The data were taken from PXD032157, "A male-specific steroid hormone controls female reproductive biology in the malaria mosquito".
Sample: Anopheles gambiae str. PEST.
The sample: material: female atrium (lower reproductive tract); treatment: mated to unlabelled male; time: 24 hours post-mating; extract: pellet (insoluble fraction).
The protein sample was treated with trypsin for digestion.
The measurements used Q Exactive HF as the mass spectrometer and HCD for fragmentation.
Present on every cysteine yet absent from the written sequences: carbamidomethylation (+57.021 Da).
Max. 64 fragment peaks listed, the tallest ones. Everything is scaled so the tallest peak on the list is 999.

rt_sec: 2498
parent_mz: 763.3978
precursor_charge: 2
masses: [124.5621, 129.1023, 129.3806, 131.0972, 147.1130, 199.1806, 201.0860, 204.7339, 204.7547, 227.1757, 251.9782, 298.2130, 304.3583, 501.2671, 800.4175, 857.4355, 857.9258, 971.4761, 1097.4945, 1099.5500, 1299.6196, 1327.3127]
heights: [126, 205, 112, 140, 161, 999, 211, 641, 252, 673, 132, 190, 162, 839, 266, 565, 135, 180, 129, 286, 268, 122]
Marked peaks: y1-H2O = 129.1023 | y1 = 147.1130 | a2 = 199.1806 | AE internal = 201.0860 | b2 = 227.1757 | b3 = 298.2130 | y5 = 501.2671 | y8 = 800.4175 | y9 = 857.4355 | y10 = 971.4761 | y14 = 1299.6196
ID: IIAEGANGPTTPAADK
How sure: confident, 99%
Chemical formula: C65H108N18O24
Mass error: +1.7 ppm
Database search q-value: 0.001
Protein: Glutamate dehydrogenase (1275909, Q7PPE1)
Taxon: Anopheles gambiae
Observed mass: 1524.781 Da
Order taken from the database: E4-A6, P9-T11, P12-D15